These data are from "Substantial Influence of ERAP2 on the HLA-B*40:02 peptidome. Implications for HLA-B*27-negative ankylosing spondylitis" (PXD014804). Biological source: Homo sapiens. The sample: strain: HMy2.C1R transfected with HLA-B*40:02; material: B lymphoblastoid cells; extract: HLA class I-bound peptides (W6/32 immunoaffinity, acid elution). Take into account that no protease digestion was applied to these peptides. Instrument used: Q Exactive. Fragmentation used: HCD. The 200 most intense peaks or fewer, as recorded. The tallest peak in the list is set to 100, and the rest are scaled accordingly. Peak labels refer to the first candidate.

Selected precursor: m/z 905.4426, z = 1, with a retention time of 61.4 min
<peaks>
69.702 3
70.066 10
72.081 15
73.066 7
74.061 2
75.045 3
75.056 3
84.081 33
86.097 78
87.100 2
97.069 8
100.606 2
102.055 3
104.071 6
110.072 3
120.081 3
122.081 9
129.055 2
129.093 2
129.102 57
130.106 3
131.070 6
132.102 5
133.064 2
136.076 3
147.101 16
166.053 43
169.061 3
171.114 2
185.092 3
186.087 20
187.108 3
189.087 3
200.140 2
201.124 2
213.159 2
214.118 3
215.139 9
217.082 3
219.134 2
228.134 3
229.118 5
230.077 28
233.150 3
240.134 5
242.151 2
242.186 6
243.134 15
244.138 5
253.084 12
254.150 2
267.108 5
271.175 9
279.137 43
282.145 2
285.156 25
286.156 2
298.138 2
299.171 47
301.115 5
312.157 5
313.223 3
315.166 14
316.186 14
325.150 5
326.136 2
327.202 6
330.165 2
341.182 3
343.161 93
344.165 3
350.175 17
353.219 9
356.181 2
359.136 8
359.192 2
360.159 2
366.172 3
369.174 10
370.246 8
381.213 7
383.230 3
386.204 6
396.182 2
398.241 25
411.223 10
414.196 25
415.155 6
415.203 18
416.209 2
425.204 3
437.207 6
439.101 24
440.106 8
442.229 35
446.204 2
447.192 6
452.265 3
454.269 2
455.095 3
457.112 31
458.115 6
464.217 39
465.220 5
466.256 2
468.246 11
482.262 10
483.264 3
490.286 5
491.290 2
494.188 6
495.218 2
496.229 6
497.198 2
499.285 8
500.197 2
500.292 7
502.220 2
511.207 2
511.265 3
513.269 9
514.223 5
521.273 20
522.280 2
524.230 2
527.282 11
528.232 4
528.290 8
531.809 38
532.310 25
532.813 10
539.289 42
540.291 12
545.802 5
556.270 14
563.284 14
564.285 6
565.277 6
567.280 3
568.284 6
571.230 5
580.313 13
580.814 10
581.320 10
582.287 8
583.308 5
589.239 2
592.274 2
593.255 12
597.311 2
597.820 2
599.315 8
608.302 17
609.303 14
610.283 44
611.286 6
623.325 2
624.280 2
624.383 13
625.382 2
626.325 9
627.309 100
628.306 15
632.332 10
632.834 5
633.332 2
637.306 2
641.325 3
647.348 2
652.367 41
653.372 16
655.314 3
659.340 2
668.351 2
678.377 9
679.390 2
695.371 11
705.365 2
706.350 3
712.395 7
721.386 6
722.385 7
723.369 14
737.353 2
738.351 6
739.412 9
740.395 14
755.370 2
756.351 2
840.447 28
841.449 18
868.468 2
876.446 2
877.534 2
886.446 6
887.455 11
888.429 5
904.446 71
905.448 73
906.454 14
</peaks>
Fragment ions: 166.053 y1 +M(ox), 279.137 y2 +I, 350.175 y3 +A, 464.217 y4 +N, 563.284 y5 +V, 230.077 b2 +ND, 343.161 b3 +I, 442.229 b4 +V, 556.270 b5 +N, 627.309 b6 +A, 740.395 b7 +I, 102.055 y1-CH4SO, 215.139 y2-CH4SO, 446.204 y4-H2O, 447.192 y4-NH3, 499.285 y5-CH4SO, 659.340 y6-NH3, 425.204 b4-NH3, 610.283 b6-NH3, 722.385 b7-H2O, 723.369 b7-NH3, 315.166 a3, 599.315 a6, 712.395 a7, 285.156 internal VNA, 299.171 internal NAI, 327.202 internal IVN, 398.241 internal IVNA, 72.081 Imm-V, 86.097 Imm-L/I, 87.100 Imm-L/I isotope, 344.165 b3 isotope, 465.220 y4 isotope, 564.285 y5 isotope, 611.286 b6-NH3 isotope
Top candidate: NDIVNAIM(ox)
Certainty: 0.99
Could also be: none
PTMs: oxidation on M8
Calculated mass: 904.4324 Da
Cleavages seen: 6 of 7
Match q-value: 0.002
Precursor neutral mass: 904.435 Da
Order not fixed by the main ion series: N1-D2